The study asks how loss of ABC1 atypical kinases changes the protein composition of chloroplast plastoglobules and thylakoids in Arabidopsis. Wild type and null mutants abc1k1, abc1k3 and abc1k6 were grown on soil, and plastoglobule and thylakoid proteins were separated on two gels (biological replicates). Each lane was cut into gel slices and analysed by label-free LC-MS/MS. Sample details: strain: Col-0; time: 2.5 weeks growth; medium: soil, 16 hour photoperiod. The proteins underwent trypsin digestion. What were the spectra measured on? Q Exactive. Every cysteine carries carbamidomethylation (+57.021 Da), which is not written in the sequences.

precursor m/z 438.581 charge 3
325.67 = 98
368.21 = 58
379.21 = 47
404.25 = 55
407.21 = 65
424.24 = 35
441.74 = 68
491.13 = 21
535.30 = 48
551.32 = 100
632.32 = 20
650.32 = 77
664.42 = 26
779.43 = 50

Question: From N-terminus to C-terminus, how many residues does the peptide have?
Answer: Peptide length = 11 residues.

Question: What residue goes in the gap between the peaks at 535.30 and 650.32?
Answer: The gap amounts to 115.02; the matching residue is aspartate (D) at residue mass 115.03.

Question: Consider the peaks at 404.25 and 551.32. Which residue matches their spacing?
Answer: The spacing comes out at 147.07. That corresponds to phenylalanine (F), residue mass 147.07.

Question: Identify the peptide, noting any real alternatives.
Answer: RSYKDLFASVK
Match confidence: secure
Competing matches: none

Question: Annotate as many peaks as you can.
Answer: 404.25 [y4] | 551.32 [y5] | 664.42 [y6] | 779.43 [y7] | 407.21 [b3] | 535.30 [b4] | 650.32 [b5] | 325.67 [b5^2] | 632.32 [b5-H2O] | 379.21 [a3]

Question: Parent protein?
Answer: Uncharacterized protein At2g34460, chloroplastic (At2g34460, Q8H124), residues 268 to 278.

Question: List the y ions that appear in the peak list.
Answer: y4, y5, y6 and y7.